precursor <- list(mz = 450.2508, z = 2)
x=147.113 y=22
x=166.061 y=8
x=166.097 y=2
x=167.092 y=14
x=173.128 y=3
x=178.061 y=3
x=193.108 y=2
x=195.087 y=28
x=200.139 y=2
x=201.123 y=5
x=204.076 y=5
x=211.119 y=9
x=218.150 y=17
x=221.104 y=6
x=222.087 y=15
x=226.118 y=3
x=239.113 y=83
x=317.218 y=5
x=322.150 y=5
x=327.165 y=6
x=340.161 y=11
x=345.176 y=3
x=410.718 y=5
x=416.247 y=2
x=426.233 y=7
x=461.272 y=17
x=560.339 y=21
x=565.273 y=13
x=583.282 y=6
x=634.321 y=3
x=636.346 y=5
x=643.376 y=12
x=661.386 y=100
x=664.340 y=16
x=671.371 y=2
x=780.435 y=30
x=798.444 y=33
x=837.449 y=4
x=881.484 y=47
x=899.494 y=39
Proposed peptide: THTVGSVAK [very strong, 99%]
Modifications: none | Molecular formula: C38H66N12O13 | Theoretical neutral mass: 898.4872 Da | Mass error: -0.2 ppm | Bond coverage: 7 of 8 | Protein match: Villin-1 (VIL1, P09327) | Protein positions: 361-369 | Species: Homo sapiens | Measured neutral mass: 898.487 Da | Stretches of unproven order: G5-S6
Peak identities:
147.113,y1
200.139,y2-H2O
201.123,y2-NH3
211.119,a2
218.150,y2
221.104,b2-H2O
239.113,b2
317.218,y3
322.150,b3-H2O
340.161,b3
345.176,internal TVGS
461.272,y5
560.339,y6
565.273,b6-H2O
583.282,b6
643.376,y7-H2O
661.386,y7
664.340,b7-H2O
780.435,y8-H2O
798.444,y8
899.494,parent

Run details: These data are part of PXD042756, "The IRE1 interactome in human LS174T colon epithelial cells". Sample origin: Homo sapiens. Doxycycline-induced IRE1-FLAG pulldown with anti-FLAG on streptavidin beads, on-bead trypsin digestion, Q Exactive Orbitrap LC-MS, label-free quantification. Sample details: strain: LS174T; material: colon epithelial cell line. The proteins were cleaved with trypsin. Analysis was carried out on Q Exactive. The software merged each recognised isotope cluster into one peak at charge 1.